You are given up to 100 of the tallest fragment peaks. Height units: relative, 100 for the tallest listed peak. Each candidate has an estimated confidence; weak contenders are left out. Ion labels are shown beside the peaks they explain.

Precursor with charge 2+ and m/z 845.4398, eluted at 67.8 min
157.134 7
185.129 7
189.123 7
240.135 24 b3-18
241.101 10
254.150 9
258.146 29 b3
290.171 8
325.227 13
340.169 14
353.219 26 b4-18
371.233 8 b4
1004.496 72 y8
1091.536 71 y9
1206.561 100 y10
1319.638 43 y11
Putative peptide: VGTLIDSPLNC[+57.0215]LMTR 90%
Modified residues: carbamidomethylation on C11; Precursor error: +3.6 ppm; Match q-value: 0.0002; Source protein: ABC transporter, periplasmic substrate-binding protein (BruAb1_0208, Q57FG7); Neutral mass: 1688.865 Da

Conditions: Organism(s): Brucella abortus. Recorded for this sample: strain: 104-M; material: cells. Protein digestion was performed with trypsin. These spectra were measured on Q Exactive.